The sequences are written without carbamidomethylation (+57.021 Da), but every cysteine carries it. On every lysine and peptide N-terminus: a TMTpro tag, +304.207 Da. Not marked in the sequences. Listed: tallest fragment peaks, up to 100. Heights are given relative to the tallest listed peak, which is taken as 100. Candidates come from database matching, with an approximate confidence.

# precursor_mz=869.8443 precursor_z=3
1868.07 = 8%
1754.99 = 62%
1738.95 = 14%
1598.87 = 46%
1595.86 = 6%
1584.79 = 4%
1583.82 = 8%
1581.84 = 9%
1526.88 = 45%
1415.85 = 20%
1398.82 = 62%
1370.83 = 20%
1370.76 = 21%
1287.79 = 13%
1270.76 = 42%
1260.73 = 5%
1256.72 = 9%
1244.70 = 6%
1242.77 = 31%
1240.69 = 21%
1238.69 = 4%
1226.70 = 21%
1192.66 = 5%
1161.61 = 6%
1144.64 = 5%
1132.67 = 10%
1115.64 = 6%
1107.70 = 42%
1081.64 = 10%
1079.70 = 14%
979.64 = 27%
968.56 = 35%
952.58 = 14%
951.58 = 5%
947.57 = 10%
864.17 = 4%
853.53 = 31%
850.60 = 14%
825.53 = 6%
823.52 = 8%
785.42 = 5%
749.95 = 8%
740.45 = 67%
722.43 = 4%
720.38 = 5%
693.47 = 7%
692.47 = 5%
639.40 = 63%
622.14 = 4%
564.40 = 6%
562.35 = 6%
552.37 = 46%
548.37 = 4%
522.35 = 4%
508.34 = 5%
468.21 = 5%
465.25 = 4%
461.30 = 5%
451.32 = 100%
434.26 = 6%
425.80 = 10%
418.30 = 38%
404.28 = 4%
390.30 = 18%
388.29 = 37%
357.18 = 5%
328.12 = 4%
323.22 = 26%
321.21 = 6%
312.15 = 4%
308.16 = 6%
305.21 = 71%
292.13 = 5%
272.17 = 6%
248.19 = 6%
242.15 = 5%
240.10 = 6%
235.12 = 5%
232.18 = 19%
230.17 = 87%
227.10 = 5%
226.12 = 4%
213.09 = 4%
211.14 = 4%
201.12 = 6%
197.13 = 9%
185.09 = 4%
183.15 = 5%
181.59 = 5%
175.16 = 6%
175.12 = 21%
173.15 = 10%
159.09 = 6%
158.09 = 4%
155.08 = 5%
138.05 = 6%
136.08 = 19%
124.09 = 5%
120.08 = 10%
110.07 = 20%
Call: LKEQYQQLDITSTK
Estimated probability: 0.99
Also possible: none
Modifications: only the fixed ones
Chemical formula: C98[13C]21H198N22[15N]6O35
Calculated monoisotopic mass: 2606.5101 Da
Precursor error: +0.4 ppm
Intensity explained: 56%
Neutral mass: 2606.511 Da
Peak annotations:
- 451.32: y1
- 552.37: y2
- 639.40: y3
- 740.45: y4
- 853.53: y5
- 968.56: y6
- 1081.64: y7
- 418.30: b1
- 850.60: b2
- 425.80: b2^2
- 979.64: b3
- 1107.70: b4
- 1270.76: b5
- 1398.82: b6
- 1526.88: b7
- 1754.99: b9
- 1868.07: b10
- 722.43: y4-H2O
- 390.30: a1
- 1079.70: a4
- 1242.77: a5
- 1370.83: a6
- 864.17: precursor-NH3^3
- 242.15: int(QL)
- 292.13: int(QY)
- 357.18: int(QLD)
- 562.35: int(KE)
- 136.08: immonium Y
- 305.21: tag ion

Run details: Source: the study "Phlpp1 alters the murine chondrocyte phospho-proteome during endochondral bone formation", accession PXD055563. The sample is from Mus musculus. enzyme=trypsin. MS instrument: Orbitrap Fusion Lumos.